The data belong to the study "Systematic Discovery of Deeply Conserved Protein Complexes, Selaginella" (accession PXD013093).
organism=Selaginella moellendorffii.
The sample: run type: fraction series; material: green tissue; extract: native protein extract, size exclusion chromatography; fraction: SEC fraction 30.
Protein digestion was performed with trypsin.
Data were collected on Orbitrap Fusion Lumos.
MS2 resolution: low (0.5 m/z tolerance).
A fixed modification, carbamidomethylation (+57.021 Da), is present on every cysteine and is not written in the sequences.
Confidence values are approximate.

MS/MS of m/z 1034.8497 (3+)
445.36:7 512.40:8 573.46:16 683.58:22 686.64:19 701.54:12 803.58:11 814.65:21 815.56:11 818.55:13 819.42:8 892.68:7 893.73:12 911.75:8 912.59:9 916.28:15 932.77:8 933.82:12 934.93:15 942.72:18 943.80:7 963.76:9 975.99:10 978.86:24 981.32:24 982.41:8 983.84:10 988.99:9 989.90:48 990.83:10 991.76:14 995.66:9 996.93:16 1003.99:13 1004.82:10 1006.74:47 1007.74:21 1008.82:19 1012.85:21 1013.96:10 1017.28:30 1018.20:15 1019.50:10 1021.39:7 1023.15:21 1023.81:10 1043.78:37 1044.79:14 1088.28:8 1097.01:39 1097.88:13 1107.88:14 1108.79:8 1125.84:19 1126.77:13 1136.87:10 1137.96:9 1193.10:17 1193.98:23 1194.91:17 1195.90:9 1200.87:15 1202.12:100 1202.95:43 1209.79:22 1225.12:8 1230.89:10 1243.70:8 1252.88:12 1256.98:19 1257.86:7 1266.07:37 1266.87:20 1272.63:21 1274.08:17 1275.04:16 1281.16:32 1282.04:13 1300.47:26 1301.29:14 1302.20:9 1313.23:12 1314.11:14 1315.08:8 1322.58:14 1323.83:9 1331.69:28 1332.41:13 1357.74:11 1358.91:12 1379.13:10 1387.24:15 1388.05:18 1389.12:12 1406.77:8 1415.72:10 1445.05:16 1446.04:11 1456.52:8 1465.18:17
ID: GSPSLTGTPILTFDNQEDSVTQQLQNGVR
Match probability: 90%
Mods: none; Calculated monoisotopic mass: 3101.5265 Da; Precursor error: +0.2 ppm; Explained intensity: 27%; Bonds covered: 12 of 28; Precursor neutral mass: 3101.527 Da
What each peak is:
- 445.36: y4
- 573.46: y5 +Q
- 686.64: y6 +L
- 814.65: y7 +Q
- 942.72: y8 +Q
- 1043.78: y9 +T
- 916.28: y16(2+)
- 989.90: y17(2+) +F
- 1097.01: y19(2+) +LT
- 1388.05: y25(2+)
- 701.54: b8
- 911.75: b10 +PI
- 1125.84: b12 +LT
- 1266.07: b24(2+)
- 1465.18: b28(2+)
- 1006.74: b11-18
- 943.80: y8 M+1
- 1007.74: b11-18 M+1
- 1044.79: y9 M+1
- 1126.77: b12 M+1